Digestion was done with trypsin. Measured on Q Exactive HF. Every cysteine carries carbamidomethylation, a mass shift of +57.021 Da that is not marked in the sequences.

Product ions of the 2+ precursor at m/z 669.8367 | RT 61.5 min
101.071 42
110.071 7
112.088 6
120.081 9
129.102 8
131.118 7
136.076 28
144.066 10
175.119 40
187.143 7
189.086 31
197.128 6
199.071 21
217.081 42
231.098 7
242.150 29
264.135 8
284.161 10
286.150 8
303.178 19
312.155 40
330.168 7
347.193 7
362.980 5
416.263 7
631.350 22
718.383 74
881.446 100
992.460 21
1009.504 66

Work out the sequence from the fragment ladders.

The 2+ precursor ion, m/z 669.8367, has neutral mass 1337.659 Da.

Stepping through the y ions from the C-terminus, beginning from water plus a proton (19.018):
y1 175.119: +156.101 = R
y2 303.178: +128.059 = Q
y3 416.263: +113.085 = L/I
y5 631.350: +215.087 = perhaps N + T, or Q + S (order unknown)
y6 718.383: +87.033 = S
y7 881.446: +163.063 = Y
y8 1009.504: +128.058 = Q
From the end of the y ladder to the whole peptide (MH+): 329.16 = a gap of unknown composition

b series (read from the N-terminus; start 1.007, a proton):
b2 217.081: +216.074 = perhaps D + T, or E + S (order unknown)
b3 330.168: +113.087 = L/I

Putting the steps together: <gap 216.074>LQYS<gap 215.087>LQR. This is not a full sequence. Leu and Ile weigh the same, so both are written L.

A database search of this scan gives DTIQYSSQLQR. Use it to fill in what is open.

216.074 Da is DT, whose residues add up to 216.075.
215.087 Da is SQ, whose residues add up to 215.091.
The peptide's calculated mass is 1337.658 Da.

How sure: 0.99
Fragment matches:
175.119 y1
303.178 y2
416.263 y3
631.350 y5
718.383 y6
881.446 y7
1009.504 y8
217.081 b2
330.168 b3
286.150 y2-NH3
199.071 b2-H2O
312.155 b3-H2O
189.086 a2
242.150 internal IQ
101.071 imm(Q)
112.088 imm(R-NH3)
136.076 imm(Y)